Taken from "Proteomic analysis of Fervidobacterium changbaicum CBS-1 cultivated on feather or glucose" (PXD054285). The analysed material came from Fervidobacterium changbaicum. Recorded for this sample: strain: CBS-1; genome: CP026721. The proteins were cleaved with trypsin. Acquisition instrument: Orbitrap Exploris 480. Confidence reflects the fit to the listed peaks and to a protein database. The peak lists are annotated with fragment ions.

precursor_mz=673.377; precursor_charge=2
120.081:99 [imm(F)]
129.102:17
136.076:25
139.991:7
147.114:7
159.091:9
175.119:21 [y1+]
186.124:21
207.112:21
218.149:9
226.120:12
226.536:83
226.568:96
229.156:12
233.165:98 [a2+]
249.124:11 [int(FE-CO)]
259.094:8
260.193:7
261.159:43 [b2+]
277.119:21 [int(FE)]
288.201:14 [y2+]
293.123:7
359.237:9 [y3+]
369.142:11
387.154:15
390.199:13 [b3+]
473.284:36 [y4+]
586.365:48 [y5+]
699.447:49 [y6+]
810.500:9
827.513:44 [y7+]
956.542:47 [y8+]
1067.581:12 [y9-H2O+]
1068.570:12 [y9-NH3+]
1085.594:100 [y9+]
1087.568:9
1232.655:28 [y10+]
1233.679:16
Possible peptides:
#1 IFEEQLINALR [secure, 99%]
Modified residues: none
Monoisotopic mass: 1344.7402 Da
Intensity explained: 64%
Backbone bonds with an ion: 10 of 10
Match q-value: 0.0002
Species: Fervidobacterium changbaicum
Stretches of unproven order: none